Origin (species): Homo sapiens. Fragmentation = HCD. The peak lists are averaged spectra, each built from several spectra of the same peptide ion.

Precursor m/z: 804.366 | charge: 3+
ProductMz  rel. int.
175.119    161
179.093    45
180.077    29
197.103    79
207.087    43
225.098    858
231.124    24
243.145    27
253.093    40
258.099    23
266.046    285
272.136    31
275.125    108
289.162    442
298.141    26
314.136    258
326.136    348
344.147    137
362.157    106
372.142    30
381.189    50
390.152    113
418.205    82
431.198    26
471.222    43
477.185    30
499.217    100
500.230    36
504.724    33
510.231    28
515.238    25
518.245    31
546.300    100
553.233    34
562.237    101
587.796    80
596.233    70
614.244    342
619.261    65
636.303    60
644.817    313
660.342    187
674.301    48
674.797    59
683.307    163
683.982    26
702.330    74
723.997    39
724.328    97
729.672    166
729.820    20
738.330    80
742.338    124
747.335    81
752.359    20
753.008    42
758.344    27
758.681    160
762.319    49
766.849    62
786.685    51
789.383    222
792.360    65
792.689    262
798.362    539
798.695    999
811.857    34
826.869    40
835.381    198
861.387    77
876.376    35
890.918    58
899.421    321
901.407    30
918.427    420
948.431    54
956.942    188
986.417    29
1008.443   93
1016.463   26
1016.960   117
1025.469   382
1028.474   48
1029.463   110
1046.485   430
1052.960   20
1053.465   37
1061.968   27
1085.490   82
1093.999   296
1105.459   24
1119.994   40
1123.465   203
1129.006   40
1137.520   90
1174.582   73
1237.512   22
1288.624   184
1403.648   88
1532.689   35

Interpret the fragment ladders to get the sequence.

The precursor m/z of 804.366 at charge 3+ translates to a neutral mass of 2410.076 Da.

y series read C-terminus first; origin at water plus a proton (19.018):
y1 175.119: +156.101 = R
y2 289.162: +114.043 = N
y3 418.205: +129.043 = E
y4 546.300: +128.095 = K
y5 660.342: +114.042 = N
y6 789.383: +129.041 = E
y7 918.427: +129.044 = E
y8 1046.485: +128.058 = Q
y9 1174.582: +128.097 = K
y10 1288.624: +114.042 = N
y11 1403.648: +115.024 = D
y12 1532.689: +129.041 = E
From the last y ion to the intact peptide (MH+): 878.39 = a gap of unknown composition

b series (read from the N-terminus; start 1.007, a proton):
b2 225.098: +224.091 = a gap that may be H + S (this step gives no order)
b3 362.157: +137.059 = H
b4 499.217: +137.060 = H
b5 614.244: +115.027 = D
b6 742.338: +128.094 = K
b8 1008.443: +266.105 = a gap that may be E + H (this step gives no order)
b9 1123.465: +115.022 = D
b10 1237.512: +114.047 = N

b 742.338 plus y 1532.689 differs from the neutral mass plus two protons by 137.06 = H

Sequence with mass gaps: [224.091]HHDKHEDNKQEENKENR.

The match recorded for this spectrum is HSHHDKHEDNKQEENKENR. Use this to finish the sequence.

The gap of 224.091 is HS, calculated 224.091.
The whole peptide comes to 2410.076 Da, against 2410.076 measured.

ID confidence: 99%
Fragment annotation: 175.119: y1, 289.162: y2, 418.205: y3, 546.300: y4, 660.342: y5, 789.383: y6, 918.427: y7, 1046.485: y8, 1174.582: y9, 587.796: y9++, 1288.624: y10, 644.817: y10++, 1403.648: y11, 702.330: y11++, 1532.689: y12, 766.849: y12++, 835.381: y13++, 899.421: y14++, 956.942: y15++, 1025.469: y16++, 683.982: y16+++, 1093.999: y17++, 729.672: y17+++, 1137.520: y18++, 758.681: y18+++, 225.098: b2, 362.157: b3, 499.217: b4, 614.244: b5, 742.338: b6, 1008.443: b8, 504.724: b8++, 1123.465: b9, 562.237: b9++, 1237.512: b10, 619.261: b10++, 683.307: b11++, 747.335: b12++, 811.857: b13++, 876.376: b14++, 1061.968: b17++, 272.136: y2-NH3, 901.407: y7-NH3, 1028.474: y8-H2O, 1029.463: y8-NH3, 515.238: y8-NH3++, 636.303: y10-NH3++, 758.344: y12-NH3++, 826.869: y13-NH3++, 890.918: y14-NH3++, 948.431: y15-NH3++, 1016.463: y16-H2O++, 1016.960: y16-NH3++, 1085.490: y17-NH3++, 1129.006: y18-NH3++, 207.087: b2-H2O, 344.147: b3-H2O, 596.233: b5-H2O, 724.328: b6-H2O, 861.387: b7-H2O, 431.198: b7-H2O++, 1105.459: b9-H2O, 553.233: b9-H2O++, 674.301: b11-H2O++, 674.797: b11-NH3++, 738.330: b12-H2O++, 1052.960: b17-H2O++, 197.103: a2, 471.222: a4, 798.362: precursor-H2O+++, 798.695: precursor-NH3+++, 243.145: int(NK), 253.093: int(HD), 275.125: int(HH), 381.189: int(HDK), 390.152: int(HHD), 477.185: int(SHHD), 510.231: int(DKHE), 518.245: int(HHDK), 1053.465: b17-H2O++ 13C